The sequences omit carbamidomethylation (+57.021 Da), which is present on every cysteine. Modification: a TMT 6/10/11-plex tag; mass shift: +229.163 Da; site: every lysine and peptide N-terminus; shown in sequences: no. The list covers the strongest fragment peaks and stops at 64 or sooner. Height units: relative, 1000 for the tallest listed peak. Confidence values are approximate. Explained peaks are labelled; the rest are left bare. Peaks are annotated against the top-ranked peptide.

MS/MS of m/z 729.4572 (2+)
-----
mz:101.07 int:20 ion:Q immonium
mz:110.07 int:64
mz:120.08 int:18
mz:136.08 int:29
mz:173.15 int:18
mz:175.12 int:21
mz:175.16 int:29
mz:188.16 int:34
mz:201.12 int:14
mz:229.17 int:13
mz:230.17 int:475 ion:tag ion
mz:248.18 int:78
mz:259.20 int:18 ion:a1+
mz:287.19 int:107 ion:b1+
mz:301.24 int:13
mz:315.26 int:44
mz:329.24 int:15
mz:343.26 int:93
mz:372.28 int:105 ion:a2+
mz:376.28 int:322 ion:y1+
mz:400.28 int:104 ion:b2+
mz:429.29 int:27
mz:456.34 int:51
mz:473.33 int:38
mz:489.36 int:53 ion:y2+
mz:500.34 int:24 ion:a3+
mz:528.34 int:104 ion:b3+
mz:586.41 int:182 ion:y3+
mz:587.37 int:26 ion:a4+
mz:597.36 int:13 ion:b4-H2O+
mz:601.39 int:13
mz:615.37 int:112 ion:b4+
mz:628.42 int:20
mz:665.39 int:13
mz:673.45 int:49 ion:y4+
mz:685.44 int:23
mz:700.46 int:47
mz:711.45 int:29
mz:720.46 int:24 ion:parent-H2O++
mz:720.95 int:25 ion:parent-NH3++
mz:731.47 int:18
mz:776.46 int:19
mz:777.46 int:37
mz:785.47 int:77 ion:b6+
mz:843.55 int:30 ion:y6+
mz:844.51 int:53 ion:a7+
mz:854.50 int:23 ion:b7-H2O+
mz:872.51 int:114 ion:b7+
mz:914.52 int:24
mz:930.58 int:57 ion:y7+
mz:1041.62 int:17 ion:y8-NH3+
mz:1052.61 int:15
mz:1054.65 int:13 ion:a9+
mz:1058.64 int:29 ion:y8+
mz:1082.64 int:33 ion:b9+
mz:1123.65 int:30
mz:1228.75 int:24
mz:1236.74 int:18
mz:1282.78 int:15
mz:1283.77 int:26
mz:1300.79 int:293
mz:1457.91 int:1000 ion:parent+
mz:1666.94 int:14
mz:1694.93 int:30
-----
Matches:
#1 GIQSLGSPIK | very strong
Molecular formula: C60[13C]8H118N14[15N]2O18
Calculated mass: 1456.9019 Da
Precursor error: -1.4 ppm
Share of listed intensity explained: 71%
Bonds covered: 8 of 9
Protein: Sciellin (SCEL, O95171)
Stretches of unproven order: L5-G6

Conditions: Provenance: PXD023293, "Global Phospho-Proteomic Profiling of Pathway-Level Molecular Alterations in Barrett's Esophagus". Sample: Homo sapiens. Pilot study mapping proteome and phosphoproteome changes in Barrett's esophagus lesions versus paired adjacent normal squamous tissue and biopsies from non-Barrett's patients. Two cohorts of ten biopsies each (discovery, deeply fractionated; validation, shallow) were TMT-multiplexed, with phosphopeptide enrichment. Experimental condition: material: esophageal biopsy; multiplexed: Barrett's esophagus, paired adjacent normal and non-Barrett's control biopsies. Digestion enzyme: trypsin. What were the spectra measured on? Q Exactive HF-X. Note that fragments of known charge are reported as if singly charged.